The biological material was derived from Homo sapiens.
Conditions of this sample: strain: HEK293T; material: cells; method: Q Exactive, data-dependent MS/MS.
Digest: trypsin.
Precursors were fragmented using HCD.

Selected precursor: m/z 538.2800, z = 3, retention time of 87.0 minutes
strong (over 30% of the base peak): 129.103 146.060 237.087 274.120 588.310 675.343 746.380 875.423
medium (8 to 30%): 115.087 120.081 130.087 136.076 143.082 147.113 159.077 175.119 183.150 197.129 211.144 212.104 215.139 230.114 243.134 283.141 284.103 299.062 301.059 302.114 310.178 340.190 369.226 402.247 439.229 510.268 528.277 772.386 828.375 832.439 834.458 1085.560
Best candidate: AASAAGVPLEASGEQVR
Confidence: 99%
Modifications: none
Monoisotopic mass: 1611.8216 Da
Intensity explained: 39%
Backbone bonds with an ion: 9 of 16
Organism: Homo sapiens
Order not shown by the fragments: A4-V7, P8-L9, G13-E14, Q15-V16
What each peak is:
a2 115.087
b2 143.082
y1 175.119
b3-H2O 212.104
b3 230.114
b4-H2O 283.141
int PLE 340.190
y3 402.247
b7-H2O 510.268
b7 528.277
y5 588.310
y6 675.343
y7 746.380
y8 875.423
y10 1085.560